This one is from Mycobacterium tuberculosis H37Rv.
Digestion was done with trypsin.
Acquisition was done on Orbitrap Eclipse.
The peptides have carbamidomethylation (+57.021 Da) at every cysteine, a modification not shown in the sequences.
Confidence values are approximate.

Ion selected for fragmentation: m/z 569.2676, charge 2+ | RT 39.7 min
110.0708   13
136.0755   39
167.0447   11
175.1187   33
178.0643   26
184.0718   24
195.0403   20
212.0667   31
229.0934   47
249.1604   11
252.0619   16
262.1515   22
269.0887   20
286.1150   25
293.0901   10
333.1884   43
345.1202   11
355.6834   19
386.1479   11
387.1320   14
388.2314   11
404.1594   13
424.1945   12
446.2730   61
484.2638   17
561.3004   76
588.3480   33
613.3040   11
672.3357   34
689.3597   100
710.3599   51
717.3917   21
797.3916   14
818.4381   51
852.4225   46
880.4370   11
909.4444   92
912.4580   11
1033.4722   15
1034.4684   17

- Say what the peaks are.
  136.0755 is imm(Y) | 175.1187 is y1 | 212.0667 is b2-NH3 | 229.0934 is b2 | 262.1515 is y2 | 269.0887 is b3-NH3 | 286.1150 is b3 | 333.1884 is y3 | 446.2730 is y4 | 561.3004 is y5 | 672.3357 is y6-NH3 | 689.3597 is y6 | 852.4225 is y7 | 909.4444 is y8

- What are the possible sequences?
  NNGYQDLASR (0.99)
Looks chimeric with: CCTESLVNR (2+, m/z 569.75): 388.2314 is y3 | 588.3480 is y5 | 717.3917 is y6 | 818.4381 is y7